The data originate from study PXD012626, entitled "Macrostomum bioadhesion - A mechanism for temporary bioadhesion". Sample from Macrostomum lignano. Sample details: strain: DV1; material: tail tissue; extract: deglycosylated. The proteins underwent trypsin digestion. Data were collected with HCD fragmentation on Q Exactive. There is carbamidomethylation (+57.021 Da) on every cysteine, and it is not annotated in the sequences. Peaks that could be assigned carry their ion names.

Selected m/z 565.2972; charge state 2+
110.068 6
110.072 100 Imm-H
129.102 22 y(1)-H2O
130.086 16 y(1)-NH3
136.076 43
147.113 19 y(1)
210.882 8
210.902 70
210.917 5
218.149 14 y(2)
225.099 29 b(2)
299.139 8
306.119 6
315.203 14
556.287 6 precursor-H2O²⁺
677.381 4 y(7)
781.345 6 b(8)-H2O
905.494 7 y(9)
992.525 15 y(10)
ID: HSEVTASSLAK, probability 99%
Mods: none; Molecular formula: C47H80N14O18; Theoretical neutral mass: 1128.5775 Da; Neutral mass: 1128.580 Da; Order not fixed by the main ion series: E3-V4, T5-L9